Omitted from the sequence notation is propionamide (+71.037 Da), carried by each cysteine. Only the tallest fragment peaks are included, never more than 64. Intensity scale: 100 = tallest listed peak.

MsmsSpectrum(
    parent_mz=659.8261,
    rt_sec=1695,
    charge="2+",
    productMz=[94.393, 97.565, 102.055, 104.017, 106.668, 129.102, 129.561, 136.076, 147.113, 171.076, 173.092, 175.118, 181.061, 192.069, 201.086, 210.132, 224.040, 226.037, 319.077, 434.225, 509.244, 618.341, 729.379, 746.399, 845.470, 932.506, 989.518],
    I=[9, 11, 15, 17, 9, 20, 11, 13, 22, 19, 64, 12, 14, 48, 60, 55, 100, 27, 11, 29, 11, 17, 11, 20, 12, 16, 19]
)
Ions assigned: imm E 102.055, y1-H2O 129.102, y1 147.113, a2 173.092, b2 201.086, y4 434.225, y6 618.341, y7-NH3 729.379, y7 746.399, y8 845.470, y9 932.506, y10 989.518
First choice: AEEGSVQAITEGK - 99%
Mods: none | Theoretical neutral mass: 1317.6412 Da | Precursor error: -2.7 ppm | Intensity explained: 45% | Bonds covered: 8 of 12 | Protein's organism: Mus musculus | Precursor neutral mass: 1317.638 Da

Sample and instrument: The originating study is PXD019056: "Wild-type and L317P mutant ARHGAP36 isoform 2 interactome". In terms of species, the sample is from Mus musculus. The sample: strain: NIH-3T3; material: fibroblast cells; treatment: retroviral transduction of ARHGAP36-LAP; time: 24 hours after transduction; medium: DMEM with 10% calf serum; extract: LAP tandem affinity purification (anti-GFP and S-protein beads), on-bead digest. Digest: trypsin.